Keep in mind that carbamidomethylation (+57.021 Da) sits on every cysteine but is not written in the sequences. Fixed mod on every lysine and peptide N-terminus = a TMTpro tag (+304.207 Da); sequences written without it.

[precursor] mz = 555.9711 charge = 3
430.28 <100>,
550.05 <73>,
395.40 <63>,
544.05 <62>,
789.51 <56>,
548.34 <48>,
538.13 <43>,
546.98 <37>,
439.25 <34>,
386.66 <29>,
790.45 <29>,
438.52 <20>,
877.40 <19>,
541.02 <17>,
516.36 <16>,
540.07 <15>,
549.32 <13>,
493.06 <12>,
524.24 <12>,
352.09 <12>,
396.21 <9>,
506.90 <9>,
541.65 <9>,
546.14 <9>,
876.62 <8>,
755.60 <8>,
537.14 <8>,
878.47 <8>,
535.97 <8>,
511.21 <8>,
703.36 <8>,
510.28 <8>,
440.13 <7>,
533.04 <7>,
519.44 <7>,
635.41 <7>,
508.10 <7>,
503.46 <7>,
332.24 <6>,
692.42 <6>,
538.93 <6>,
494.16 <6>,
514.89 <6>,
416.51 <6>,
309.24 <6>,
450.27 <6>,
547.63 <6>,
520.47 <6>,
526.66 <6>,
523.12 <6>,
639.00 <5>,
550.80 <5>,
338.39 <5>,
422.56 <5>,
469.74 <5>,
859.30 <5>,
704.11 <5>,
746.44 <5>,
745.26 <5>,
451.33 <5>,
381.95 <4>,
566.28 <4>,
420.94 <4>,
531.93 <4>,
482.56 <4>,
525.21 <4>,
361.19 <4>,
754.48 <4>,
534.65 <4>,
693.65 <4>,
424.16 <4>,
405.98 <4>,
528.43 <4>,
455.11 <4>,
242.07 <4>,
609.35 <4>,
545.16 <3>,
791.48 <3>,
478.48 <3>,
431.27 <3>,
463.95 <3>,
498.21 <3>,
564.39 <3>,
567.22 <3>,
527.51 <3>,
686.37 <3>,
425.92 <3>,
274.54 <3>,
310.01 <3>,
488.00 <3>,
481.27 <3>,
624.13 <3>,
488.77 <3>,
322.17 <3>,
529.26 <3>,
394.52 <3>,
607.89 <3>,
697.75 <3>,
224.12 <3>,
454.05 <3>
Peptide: SSSHSSPGSPK
Assignment confidence: almost certain, 99%
Alternative assignments: nothing close
Molecular formula: C58[13C]14H118N16[15N]4O24; Error: -3.9 ppm; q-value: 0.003; From protein: Zinc finger CCHC domain-containing protein 8 (ZCCHC8, Q6NZY4); Location: 419-429; Measured neutral mass: 1664.891 Da
Peaks accounted for:
- 548.34: y2
- 635.41: y3
- 692.42: y4
- 789.51: y5
- 395.40: y5++
- 876.62: y6
- 566.28: b3
- 703.36: b4
- 352.09: b4++
- 877.40: b6
- 516.36: b8++
- 538.13: a3
- 439.25: b6++ or y6++
- 550.05: prec-H2O+++
- 549.32: y2 isotope
- 878.47: b6 isotope

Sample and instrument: Sample origin: Homo sapiens. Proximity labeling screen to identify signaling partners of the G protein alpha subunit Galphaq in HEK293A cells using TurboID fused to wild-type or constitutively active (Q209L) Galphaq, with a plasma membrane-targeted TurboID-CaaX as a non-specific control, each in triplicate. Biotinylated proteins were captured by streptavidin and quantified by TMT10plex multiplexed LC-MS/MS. The sample: strain: HEK293A; material: cells; extract: streptavidin pulldown of biotinylated proteins; multiplexed conditions: Galphaq(Q209L)-TurboID, Galphaq(wild type)-TurboID, TurboID-CaaX control. Protein cleavage by trypsin. MS instrument: Orbitrap Fusion | fragmentation: CID. MS2 resolution: low (0.5 m/z tolerance).